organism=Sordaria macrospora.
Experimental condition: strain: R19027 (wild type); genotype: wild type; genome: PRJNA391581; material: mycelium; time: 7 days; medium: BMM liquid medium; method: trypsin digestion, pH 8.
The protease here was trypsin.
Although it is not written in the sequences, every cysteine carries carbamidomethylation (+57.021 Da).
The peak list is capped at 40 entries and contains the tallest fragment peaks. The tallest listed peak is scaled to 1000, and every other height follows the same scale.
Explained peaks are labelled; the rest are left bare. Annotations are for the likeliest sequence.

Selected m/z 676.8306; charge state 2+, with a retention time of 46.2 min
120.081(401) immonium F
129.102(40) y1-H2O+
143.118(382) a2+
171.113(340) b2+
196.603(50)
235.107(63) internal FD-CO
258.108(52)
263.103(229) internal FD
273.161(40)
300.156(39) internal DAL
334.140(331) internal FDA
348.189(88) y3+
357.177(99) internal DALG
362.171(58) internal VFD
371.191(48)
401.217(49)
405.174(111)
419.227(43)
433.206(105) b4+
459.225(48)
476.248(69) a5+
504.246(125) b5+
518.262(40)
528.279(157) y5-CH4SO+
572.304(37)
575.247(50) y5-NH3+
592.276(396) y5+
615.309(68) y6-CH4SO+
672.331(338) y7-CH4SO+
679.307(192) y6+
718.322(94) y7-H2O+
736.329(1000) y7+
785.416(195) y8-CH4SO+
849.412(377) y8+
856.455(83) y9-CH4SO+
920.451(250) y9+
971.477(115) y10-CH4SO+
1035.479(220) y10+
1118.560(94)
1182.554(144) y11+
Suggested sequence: AVFDALGSPM(ox)SNK
Match probability: 99%
Share of listed intensity explained: 91%
Cleavages seen: 8 of 12
Taxon: Sordaria macrospora
Order not fixed by the main ion series: A1-V2, P9-M10, S11-K13